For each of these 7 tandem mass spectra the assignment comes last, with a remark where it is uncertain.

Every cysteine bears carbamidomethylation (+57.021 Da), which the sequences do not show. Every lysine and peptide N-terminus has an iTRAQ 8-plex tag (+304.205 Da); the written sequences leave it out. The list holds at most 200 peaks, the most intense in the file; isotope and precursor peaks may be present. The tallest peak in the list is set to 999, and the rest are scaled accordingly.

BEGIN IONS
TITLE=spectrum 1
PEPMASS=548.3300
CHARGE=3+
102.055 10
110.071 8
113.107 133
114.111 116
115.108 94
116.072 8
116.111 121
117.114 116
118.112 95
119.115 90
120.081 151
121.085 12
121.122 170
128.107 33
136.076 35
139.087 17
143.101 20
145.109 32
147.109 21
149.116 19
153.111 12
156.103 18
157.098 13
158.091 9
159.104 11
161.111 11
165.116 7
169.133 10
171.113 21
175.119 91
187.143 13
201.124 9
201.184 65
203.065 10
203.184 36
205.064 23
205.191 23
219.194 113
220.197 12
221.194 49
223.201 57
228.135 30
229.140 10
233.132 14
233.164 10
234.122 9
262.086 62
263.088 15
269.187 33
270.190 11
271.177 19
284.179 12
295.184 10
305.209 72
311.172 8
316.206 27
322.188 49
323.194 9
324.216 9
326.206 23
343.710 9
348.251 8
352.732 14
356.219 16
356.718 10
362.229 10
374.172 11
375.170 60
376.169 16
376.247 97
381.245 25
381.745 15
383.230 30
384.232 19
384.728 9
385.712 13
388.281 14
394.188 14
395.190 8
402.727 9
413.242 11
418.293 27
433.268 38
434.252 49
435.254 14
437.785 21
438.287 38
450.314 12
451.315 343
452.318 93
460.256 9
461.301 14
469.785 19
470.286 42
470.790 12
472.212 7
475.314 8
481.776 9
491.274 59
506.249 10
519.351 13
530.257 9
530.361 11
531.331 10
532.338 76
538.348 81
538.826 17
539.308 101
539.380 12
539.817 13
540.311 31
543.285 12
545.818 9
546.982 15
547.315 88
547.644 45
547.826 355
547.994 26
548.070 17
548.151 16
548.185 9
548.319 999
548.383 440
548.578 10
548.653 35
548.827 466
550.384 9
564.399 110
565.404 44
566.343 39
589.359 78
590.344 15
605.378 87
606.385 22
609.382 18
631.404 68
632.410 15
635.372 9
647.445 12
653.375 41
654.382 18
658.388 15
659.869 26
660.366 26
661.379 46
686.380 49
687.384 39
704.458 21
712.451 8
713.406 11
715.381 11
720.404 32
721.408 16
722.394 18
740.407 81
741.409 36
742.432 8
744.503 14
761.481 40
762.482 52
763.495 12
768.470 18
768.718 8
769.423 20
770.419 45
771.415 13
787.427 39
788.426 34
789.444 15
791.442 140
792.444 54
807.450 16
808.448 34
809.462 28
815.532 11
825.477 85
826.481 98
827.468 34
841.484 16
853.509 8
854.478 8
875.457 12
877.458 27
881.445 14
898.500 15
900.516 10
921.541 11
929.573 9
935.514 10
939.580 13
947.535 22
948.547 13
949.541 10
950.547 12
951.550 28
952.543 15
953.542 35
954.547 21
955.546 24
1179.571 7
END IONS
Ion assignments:
451.315,y(1)
121.122,reporter ion
113.107,reporter ion
116.111,reporter ion
117.114,reporter ion
114.111,reporter ion
118.112,reporter ion
115.108,reporter ion
452.318,y(1) isotope
119.115,reporter ion
532.338,b(2)
305.209,whole tag
631.404,b(3)
566.343,y(2)
433.268,b(1)
827.468,y(4)
809.462,y(4)-H2O
547.994,prec^3
632.410,b(3) isotope
898.500,y(5)
744.503,b(4)
713.406,y(3)
815.532,b(5)
929.573,b(6)
Top candidate: QVVIANFDK selected as M+1
Posterior probability: 98%
Calculated monoisotopic mass: 1640.9711 Da
Explained intensity: 21%
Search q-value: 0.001

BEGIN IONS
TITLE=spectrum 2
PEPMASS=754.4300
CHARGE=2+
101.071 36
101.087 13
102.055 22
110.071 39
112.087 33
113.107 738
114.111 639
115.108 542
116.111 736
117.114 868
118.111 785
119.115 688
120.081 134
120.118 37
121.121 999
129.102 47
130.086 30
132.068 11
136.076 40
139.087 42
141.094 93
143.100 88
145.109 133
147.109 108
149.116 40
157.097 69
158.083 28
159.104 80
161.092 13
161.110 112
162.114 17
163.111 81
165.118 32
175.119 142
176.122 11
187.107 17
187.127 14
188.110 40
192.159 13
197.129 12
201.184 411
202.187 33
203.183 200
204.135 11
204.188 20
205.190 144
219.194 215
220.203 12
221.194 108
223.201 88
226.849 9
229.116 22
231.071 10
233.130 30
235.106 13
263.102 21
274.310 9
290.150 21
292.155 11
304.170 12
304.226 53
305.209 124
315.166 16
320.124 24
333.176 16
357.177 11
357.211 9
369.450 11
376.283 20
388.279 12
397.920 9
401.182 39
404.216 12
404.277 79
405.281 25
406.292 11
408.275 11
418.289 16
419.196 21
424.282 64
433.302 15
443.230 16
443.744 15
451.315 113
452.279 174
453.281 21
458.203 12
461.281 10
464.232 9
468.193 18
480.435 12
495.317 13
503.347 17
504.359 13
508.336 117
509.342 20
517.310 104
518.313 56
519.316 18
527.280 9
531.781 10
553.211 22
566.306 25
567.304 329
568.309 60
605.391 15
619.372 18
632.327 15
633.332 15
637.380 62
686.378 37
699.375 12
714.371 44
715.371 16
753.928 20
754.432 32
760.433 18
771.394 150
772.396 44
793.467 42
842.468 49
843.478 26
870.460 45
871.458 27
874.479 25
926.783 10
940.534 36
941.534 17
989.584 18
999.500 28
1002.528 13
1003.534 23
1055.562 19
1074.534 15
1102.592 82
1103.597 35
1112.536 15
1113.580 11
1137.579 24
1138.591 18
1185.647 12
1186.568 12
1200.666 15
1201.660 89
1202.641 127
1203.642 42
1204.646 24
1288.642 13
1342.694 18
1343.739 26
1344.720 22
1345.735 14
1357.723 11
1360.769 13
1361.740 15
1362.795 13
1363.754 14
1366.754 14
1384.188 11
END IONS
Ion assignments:
121.121,reporter ion
117.114,reporter ion
118.111,reporter ion
113.107,reporter ion
116.111,reporter ion
119.115,reporter ion
114.111,reporter ion
115.108,reporter ion
567.304,b(2)
452.279,b(1)
771.394,b(4)
305.209,whole tag
508.336,y(2)
451.315,y(1)
424.282,a(1)
637.380,y(3)
568.309,b(2) isotope
842.468,a(5)
870.460,b(5)
714.371,b(3)
772.396,b(4) isotope
793.467,y(5)
686.378,a(3)
120.118,reporter ion
940.534,y(6)
999.500,b(6)
871.458,b(5) isotope
843.478,a(5) isotope
320.124,DFG internal
102.055,imm(E)
453.281,b(1) isotope
509.342,y(2) isotope
1055.562,y(7)
619.372,y(3)-H2O
941.534,y(6) isotope
715.371,b(3) isotope
433.302,y(1)-H2O
Top candidate: FDFGVEGK selected as M+1
Posterior probability: 99%
Calculated monoisotopic mass: 1505.8340 Da
Explained intensity: 63%
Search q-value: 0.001

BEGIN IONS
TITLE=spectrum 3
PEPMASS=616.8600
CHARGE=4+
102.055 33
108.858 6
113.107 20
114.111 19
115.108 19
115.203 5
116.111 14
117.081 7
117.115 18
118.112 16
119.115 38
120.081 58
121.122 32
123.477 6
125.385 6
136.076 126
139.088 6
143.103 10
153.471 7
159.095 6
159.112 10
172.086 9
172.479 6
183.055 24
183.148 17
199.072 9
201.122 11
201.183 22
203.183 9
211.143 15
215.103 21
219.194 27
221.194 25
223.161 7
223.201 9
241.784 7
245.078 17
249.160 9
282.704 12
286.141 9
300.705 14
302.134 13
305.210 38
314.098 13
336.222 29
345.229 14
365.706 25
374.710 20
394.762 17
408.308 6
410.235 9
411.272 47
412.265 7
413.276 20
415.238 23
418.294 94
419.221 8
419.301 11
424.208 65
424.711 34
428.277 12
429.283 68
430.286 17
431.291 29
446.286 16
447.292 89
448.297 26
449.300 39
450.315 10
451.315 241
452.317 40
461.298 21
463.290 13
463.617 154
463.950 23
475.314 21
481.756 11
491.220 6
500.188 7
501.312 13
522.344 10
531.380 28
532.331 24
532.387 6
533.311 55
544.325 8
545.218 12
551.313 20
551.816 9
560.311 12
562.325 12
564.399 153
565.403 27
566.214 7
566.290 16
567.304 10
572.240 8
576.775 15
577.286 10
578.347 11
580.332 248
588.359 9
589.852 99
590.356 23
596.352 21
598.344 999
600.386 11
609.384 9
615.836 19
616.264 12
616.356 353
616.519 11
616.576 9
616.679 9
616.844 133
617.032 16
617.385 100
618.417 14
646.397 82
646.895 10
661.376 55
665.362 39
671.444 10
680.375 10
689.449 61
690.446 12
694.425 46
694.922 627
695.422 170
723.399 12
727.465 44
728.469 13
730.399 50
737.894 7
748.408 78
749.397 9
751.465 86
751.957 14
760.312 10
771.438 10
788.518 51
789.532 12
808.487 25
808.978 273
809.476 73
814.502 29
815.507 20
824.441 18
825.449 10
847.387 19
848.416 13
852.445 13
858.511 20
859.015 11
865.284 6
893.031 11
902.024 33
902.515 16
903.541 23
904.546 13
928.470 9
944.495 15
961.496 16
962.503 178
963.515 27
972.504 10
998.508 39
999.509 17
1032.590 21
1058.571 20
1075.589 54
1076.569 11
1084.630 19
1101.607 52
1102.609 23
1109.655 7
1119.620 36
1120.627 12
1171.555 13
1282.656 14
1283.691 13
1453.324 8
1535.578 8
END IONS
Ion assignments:
694.922,y(9)^2
808.978,y(11)^2
451.315,y(1)
962.503,b(7)
695.422,y(9)^2 isotope
463.617,y(9)^3
589.852,y(7)^2
418.294,b(1)
751.465,y(10)^2
646.397,y(8)^2
748.408,b(5)
809.476,y(11)^2 isotope
661.376,b(4)
533.311,y(6)^2
1075.589,b(8)
730.399,b(5)-H2O
452.317,y(1) isotope
119.115,reporter ion
305.210,whole tag
102.055,imm(E)
902.024,y(13)^2
121.122,reporter ion
963.515,b(7) isotope
532.331,b(3)
590.356,y(7)^2 isotope
463.950,y(9)^3 isotope
475.314,b(2)
215.103,VD internal
858.511,y(12)^2
113.107,reporter ion
114.111,reporter ion
115.108,reporter ion
117.115,reporter ion
183.148,LP-CO internal
118.112,reporter ion
211.143,LP internal
944.495,b(7)-H2O
116.111,reporter ion
302.134,SVD internal
501.312,y(10)^3
419.301,b(1) isotope
893.031,y(13)-H2O^2
859.015,y(12)^2 isotope
646.895,y(8)^2 isotope
Top candidate: LGGESVDLPLLTEREVK selected as M+1
Posterior probability: 99%
Calculated monoisotopic mass: 2462.4206 Da
Explained intensity: 40%
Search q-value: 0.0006

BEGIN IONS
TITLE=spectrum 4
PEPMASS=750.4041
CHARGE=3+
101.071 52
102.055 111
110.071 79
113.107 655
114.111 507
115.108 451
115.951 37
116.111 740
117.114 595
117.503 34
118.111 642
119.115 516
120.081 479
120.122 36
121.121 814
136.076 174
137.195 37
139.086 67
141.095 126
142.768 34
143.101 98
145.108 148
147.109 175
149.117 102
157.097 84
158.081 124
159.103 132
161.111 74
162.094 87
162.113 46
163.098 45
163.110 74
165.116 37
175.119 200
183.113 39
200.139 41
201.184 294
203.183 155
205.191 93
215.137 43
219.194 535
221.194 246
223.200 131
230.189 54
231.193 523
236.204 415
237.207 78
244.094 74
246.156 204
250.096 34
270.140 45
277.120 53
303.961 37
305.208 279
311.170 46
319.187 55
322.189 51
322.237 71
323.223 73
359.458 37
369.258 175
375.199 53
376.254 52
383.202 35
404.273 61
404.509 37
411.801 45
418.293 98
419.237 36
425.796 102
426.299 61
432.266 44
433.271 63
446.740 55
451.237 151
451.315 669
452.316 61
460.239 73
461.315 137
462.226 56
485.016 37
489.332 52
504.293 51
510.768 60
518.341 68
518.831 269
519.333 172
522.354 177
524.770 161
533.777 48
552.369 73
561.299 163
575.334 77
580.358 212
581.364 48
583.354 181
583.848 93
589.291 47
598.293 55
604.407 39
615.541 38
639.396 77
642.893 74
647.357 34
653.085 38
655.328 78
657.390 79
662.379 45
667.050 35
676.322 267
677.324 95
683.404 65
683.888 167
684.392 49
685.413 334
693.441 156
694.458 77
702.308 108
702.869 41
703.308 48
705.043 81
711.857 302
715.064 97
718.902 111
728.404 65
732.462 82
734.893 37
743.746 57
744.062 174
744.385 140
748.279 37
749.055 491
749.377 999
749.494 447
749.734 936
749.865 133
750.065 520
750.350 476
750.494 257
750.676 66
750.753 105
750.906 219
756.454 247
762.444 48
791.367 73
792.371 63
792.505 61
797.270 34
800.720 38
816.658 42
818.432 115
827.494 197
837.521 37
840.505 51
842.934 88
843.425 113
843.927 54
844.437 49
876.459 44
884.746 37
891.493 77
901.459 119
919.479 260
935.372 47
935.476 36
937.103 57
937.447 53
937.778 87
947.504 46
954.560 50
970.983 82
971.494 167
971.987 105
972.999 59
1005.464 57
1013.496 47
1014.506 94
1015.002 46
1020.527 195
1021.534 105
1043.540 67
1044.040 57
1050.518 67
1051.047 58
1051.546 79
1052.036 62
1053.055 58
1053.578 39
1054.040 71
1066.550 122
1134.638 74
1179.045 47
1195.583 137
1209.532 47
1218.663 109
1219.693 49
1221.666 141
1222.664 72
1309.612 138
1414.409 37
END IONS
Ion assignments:
121.121,reporter ion
116.111,reporter ion
451.315,y(1)
113.107,reporter ion
118.111,reporter ion
117.114,reporter ion
119.115,reporter ion
114.111,reporter ion
115.108,reporter ion
685.413,y(3)
919.479,b(6)
756.454,y(4)
827.494,y(5)
522.354,y(2)
136.076,imm(Y)
1309.612,b(9)
1195.583,b(8)
1066.550,b(7)
901.459,b(6)-H2O
818.432,b(5)
575.334,b(3)
433.271,b(1)
452.316,y(1) isotope
101.071,imm(Q)
120.122,reporter ion
Top candidate: QAADQTFQ[Deamidated]NLAAYAK
Posterior probability: 80%
Other candidates: QAADQTFQN[Deamidated]LAAYAK - 10%

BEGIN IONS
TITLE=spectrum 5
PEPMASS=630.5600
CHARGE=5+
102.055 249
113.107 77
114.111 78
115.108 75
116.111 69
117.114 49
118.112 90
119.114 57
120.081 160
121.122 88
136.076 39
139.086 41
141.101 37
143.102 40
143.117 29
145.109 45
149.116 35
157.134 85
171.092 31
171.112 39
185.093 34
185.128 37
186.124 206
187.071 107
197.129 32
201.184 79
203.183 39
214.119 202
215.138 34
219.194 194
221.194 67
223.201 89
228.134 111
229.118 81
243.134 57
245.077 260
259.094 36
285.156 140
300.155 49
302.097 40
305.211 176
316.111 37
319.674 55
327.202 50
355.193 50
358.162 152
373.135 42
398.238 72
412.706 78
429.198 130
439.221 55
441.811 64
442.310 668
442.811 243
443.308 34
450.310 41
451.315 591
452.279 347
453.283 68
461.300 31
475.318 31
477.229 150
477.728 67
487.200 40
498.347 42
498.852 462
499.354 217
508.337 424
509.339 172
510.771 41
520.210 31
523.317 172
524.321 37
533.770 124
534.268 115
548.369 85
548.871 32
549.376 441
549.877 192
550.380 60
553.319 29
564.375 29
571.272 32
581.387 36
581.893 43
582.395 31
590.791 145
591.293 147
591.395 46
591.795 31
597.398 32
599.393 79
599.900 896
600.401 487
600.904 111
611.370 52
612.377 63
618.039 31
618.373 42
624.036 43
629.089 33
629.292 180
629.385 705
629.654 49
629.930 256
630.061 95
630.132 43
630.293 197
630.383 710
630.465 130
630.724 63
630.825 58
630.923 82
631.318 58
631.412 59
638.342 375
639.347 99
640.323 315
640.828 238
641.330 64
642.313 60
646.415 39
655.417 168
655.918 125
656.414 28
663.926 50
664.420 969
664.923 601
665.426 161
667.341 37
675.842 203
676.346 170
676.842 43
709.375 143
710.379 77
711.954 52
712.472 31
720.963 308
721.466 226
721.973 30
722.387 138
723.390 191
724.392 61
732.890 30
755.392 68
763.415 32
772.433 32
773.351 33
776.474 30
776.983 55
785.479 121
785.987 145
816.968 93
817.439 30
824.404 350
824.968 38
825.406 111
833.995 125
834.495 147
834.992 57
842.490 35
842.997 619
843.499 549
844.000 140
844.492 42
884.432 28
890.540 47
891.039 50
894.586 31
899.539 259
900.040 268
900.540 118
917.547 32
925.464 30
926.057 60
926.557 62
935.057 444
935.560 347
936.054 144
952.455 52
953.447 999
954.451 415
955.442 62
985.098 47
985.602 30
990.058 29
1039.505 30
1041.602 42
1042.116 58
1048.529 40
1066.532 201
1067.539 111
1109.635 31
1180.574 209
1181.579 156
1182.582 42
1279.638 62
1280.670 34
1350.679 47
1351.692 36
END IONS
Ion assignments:
953.447,b(6)
664.420,y(6)^2
599.900,y(5)^2
442.310,y(2)^2
842.997,y(9)^2
664.923,y(6)^2 isotope
451.315,y(1)
843.499,y(9)^2 isotope
600.401,y(5)^2 isotope
498.852,y(3)^2
935.057,y(11)^2
549.376,y(4)^2
954.451,b(6) isotope
638.342,b(3)
824.404,b(5)
935.560,y(11)^2 isotope
452.279,b(1)
720.963,y(7)^2
900.040,y(10)^2 isotope
245.077,DE internal
899.539,y(10)^2
102.055,imm(E)
442.811,y(2)^2 isotope
721.466,y(7)^2 isotope
499.354,y(3)^2 isotope
1180.574,b(8)
186.124,NV-CO internal
214.119,NV internal
1066.532,b(7)
549.877,y(4)^2 isotope
305.211,whole tag
523.317,b(2)
655.417,y(6)-H2O^2
665.426,y(6)^2 2nd isotope
1181.579,b(8) isotope
358.162,DEI internal
834.495,y(9)-H2O^2 isotope
785.987,y(8)^2 isotope
936.054,y(11)^2 2nd isotope
709.375,b(4)
844.000,y(9)^2 2nd isotope
285.156,NVA internal
429.198,ADEI internal
655.918,y(6)-H2O^2 isotope
833.995,y(9)-H2O^2
785.479,y(8)^2
900.540,y(10)^2 2nd isotope
1067.539,b(7) isotope
228.134,IN internal
600.904,y(5)^2 2nd isotope
825.406,b(5) isotope
187.071,AD internal
639.347,b(3) isotope
118.112,reporter ion
121.122,reporter ion
157.134,AI-CO internal
229.118,ID internal
114.111,reporter ion
113.107,reporter ion
710.379,b(4) isotope
115.108,reporter ion
398.238,INVA internal
116.111,reporter ion
453.283,b(1) isotope
926.557,y(11)-H2O^2 isotope
1279.638,b(9)
926.057,y(11)-H2O^2
550.380,y(4)^2 2nd isotope
243.134,EI internal
834.992,y(9)-H2O^2 2nd isotope
119.114,reporter ion
711.954,y(7)-H2O^2
327.202,INV internal
891.039,y(10)-H2O^2 isotope
300.155,AID internal
117.114,reporter ion
1350.679,b(10)
890.540,y(10)-H2O^2
1182.582,b(8) 2nd isotope
373.135,ADAD internal
1041.602,y(13)^2
1048.529,b(7)-H2O
487.200,DEIE internal
302.097,DAD internal
171.112,VA internal
524.321,b(2) isotope
185.128,AI internal
316.111,ADE internal
1351.692,b(10) isotope
215.138,TL internal
197.129,TL-H2O internal
721.973,y(7)^2 2nd isotope
776.474,y(8)-H2O^2
143.117,VA-CO internal
656.414,y(6)-H2O^2 2nd isotope
Top candidate: FADADEINVAIDEIETTLKK selected as M+1
Posterior probability: 99%
Calculated monoisotopic mass: 3146.7479 Da
Explained intensity: 67%
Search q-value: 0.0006

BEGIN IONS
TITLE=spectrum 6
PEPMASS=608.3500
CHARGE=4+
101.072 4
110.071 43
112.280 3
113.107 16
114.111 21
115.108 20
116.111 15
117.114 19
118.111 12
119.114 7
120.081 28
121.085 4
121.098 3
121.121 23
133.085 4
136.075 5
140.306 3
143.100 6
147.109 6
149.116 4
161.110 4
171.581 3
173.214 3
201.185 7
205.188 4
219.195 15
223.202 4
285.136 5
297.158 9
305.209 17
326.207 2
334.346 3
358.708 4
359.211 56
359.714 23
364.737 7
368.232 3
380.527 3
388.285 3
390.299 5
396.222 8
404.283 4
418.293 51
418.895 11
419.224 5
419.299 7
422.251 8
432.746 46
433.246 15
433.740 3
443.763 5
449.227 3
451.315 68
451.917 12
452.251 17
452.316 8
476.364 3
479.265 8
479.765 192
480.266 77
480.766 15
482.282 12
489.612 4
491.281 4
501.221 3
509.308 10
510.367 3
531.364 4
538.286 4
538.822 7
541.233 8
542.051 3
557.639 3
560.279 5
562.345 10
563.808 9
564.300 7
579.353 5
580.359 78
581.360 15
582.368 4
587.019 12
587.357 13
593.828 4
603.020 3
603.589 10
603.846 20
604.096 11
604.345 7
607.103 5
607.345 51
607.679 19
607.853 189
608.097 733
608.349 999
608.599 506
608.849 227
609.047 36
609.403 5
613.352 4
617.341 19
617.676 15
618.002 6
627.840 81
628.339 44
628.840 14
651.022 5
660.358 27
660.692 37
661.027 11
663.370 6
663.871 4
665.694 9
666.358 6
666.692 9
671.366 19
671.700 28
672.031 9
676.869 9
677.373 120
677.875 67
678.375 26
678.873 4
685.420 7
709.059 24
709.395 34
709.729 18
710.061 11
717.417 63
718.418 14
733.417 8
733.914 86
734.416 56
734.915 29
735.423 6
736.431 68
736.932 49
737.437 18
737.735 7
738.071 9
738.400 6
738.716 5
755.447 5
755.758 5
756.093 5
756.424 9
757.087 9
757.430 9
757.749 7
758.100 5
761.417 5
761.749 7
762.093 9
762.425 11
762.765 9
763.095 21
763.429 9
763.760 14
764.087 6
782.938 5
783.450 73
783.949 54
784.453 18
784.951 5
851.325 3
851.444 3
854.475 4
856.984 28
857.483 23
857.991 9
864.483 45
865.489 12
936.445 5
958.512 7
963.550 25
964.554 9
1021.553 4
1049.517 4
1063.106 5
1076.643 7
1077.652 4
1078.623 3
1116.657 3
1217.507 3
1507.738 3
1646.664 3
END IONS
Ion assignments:
608.349,prec^4 isotope
608.097,prec^4
608.599,prec^4 2nd isotope
608.849,prec^4 3rd isotope
479.765,b(6)^2
677.373,b(10)^2
733.914,b(11)^2
627.840,b(9)^2
580.359,y(2)
480.266,b(6)^2 isotope
783.450,b(12)^2
736.431,y(10)^2
451.315,y(1)
677.875,b(10)^2 isotope
717.417,y(3)
734.416,b(11)^2 isotope
359.211,y(3)^2
783.949,b(12)^2 isotope
418.293,b(1)
736.932,y(10)^2 isotope
432.746,y(4)^2
864.483,y(4)
628.339,b(9)^2 isotope
110.071,imm(H)
660.692,b(15)^3 isotope
734.915,b(11)^2 2nd isotope
671.700,y(15)^3 isotope
856.984,b(13)^2
660.358,b(15)^3
678.375,b(10)^2 2nd isotope
963.550,y(5)
121.121,reporter ion
857.483,b(13)^2 isotope
359.714,y(3)^2 isotope
114.111,reporter ion
115.108,reporter ion
603.846,prec-NH3^4
117.114,reporter ion
671.366,y(15)^3
617.341,b(14)^3
737.437,y(10)^2 2nd isotope
784.453,b(12)^2 2nd isotope
305.209,whole tag
113.107,reporter ion
581.360,y(2) isotope
116.111,reporter ion
617.676,b(14)^3 isotope
480.766,b(6)^2 2nd isotope
433.246,y(4)^2 isotope
718.418,y(3) isotope
628.840,b(9)^2 2nd isotope
865.489,y(4) isotope
118.111,reporter ion
482.282,y(5)^2
604.096,prec-NH3^4 isotope
661.027,b(15)^3 2nd isotope
562.345,y(2)-H2O
603.589,prec-H2O^4
509.308,PAQVI internal
672.031,y(15)^3 2nd isotope
964.554,y(5) isotope
857.991,b(13)^2 2nd isotope
563.808,b(8)^2
422.251,b(5)^2
452.316,y(1) isotope
541.233,PGRDD internal
396.222,PAQV internal
958.512,b(6)
604.345,prec-NH3^4 2nd isotope
119.114,reporter ion
1076.643,y(6)
364.737,b(4)^2
538.822,y(6)^2
419.299,b(1) isotope
735.423,b(11)^2 3rd isotope
579.353,y(7)-H2O^2
784.951,b(12)^2 3rd isotope
285.136,FH internal
390.299,a(1)
491.281,y(10)^3
1077.652,y(6) isotope
582.368,y(2) 2nd isotope
678.873,b(10)^2 3rd isotope
101.072,imm(Q)
851.444,y(12)^2
Top candidate: IPGRDDPAQVIVFHEK selected as M+1
Posterior probability: 99%
Calculated monoisotopic mass: 2428.3688 Da
Explained intensity: 83%
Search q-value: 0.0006

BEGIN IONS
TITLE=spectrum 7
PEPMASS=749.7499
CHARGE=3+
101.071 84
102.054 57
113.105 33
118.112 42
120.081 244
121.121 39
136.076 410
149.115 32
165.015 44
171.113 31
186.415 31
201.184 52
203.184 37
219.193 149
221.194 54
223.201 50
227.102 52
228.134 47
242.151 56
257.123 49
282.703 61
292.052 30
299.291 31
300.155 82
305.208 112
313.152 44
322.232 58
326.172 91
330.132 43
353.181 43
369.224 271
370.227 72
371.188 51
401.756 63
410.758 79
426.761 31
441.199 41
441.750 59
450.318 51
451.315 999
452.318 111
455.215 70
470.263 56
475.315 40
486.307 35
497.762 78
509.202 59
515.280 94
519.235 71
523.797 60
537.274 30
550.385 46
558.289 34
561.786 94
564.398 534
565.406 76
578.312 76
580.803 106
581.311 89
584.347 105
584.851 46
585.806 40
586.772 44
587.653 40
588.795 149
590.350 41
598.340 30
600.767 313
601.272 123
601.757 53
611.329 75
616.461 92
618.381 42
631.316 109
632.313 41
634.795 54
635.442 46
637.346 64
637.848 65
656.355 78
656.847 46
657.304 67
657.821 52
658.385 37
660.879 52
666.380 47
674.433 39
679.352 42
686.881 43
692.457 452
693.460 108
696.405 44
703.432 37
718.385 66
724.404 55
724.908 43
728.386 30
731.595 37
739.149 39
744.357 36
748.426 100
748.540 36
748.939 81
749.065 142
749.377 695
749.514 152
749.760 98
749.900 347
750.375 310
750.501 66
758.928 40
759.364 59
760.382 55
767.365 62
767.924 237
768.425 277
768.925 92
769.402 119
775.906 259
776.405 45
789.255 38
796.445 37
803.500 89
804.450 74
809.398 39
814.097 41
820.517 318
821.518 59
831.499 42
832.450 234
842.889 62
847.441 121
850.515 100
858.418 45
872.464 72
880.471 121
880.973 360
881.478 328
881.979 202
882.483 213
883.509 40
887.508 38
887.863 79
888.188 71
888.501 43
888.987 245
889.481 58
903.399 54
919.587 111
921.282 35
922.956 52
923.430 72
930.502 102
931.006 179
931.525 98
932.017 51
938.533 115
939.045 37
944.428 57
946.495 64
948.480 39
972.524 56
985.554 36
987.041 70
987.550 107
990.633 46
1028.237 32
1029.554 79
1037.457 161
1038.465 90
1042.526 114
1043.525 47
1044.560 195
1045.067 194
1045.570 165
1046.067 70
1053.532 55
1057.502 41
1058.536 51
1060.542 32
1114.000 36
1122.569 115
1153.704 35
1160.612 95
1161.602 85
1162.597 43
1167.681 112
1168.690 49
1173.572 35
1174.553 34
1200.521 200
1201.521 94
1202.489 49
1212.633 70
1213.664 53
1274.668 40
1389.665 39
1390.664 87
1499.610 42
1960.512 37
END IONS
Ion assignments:
369.224,y(3)
631.316,y(5)
1160.612,b(8)
101.071,imm(Q)
872.464,y(7)
370.227,y(3) isotope
946.495,b(6)
759.364,y(6)
371.188,y(6)-H2O^2
118.112,reporter ion
831.499,b(5)
590.350,b(3)
475.315,b(2)
121.121,reporter ion
703.432,b(4)
113.105,reporter ion
Top candidate: GIDIQDVDLVIQFDPPR selected as M+3
Posterior probability: 40%

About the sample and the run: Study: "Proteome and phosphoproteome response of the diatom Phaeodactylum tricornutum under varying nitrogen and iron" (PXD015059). organism=Phaeodactylum tricornutum. The proteins had been digested by trypsin. Note that the instrument was LTQ Orbitrap Velos.